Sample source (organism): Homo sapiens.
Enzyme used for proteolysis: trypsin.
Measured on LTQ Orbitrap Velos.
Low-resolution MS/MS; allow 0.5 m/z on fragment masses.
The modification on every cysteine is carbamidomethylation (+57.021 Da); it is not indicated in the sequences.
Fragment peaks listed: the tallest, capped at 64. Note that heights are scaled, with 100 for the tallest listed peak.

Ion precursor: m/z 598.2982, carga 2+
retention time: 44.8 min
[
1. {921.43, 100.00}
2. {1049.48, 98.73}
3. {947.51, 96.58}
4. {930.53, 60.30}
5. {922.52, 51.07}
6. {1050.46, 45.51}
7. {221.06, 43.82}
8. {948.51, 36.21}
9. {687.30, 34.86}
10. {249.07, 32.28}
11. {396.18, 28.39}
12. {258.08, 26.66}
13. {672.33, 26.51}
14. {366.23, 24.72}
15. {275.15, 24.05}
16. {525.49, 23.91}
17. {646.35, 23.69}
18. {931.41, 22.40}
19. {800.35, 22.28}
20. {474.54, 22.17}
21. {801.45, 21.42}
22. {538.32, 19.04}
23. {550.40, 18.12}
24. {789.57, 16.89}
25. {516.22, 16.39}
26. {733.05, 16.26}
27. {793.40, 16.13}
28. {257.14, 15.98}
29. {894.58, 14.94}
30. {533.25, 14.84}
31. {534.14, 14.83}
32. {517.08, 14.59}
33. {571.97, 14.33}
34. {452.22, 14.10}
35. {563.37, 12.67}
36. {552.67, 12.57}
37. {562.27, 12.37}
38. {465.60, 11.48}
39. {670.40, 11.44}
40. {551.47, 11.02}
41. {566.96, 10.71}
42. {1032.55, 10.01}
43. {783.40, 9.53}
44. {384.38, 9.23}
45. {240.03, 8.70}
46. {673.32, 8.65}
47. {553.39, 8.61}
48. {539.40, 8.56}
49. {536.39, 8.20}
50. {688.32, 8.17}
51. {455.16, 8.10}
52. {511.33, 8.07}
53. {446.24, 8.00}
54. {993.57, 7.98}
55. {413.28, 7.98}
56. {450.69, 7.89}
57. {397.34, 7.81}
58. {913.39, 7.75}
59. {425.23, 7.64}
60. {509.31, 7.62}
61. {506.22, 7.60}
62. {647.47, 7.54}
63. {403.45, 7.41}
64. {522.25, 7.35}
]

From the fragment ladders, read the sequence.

For the precursor at m/z 598.2982 in charge state 2+, the neutral mass is 1194.582 Da.

Reading the y ions from the C-terminus, with water plus a proton (19.018) as the start:
y2 275.15: +256.13 = perhaps K/Q + K/Q
y(n) 687.30: +412.15 = residues left unassigned
y(n) 800.35: +113.05 = L/I
y(n) 947.51: +147.16 = F
Spacing between the final y ion and MH+: 248.08 = a gap that could be F + T, or M(+15.99) + T

The b series goes from the N-terminus, and its starting value is a proton (1.007):
b2 249.07: +248.06 = a gap that could be F + T, or M(+15.99) + T
b3 396.18: +147.11 = F
b4 509.31: +113.13 = L/I
b5 646.35: +137.04 = H
b6 793.40: +147.05 = F
b7 921.43: +128.03 = K/Q
b8 1049.48: +128.05 = K/Q
Last b ion to whole peptide (MH+, less water): 128.10 = K/Q

Combined: <248.06>FLHF(K/Q)(K/Q)(K/Q). These steps give only the mass of each gap. Each L may be isoleucine.

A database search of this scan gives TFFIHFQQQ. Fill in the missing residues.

248.06: TF, 248.116 by calculation
Peptide mass: 1194.582 Da (calculated).

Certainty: very high, 99%
Fragment ions: a2 (221.06), b2 (249.07), y2-18 (257.14), y2-17 (258.08), y2 (275.15), b3 (396.18), b3 isotope (397.34), b4 (509.31), y4-17 (533.25), b5 (646.35), b5 isotope (647.47), y5 (687.30), y5 isotope (688.32), y6-17 (783.40), b6 (793.40), y6 (800.35), b7 (921.43), b7 isotope (922.52), y7 (947.51), y7 isotope (948.51), b8-17 (1032.55), b8 (1049.48), b8 isotope (1050.46)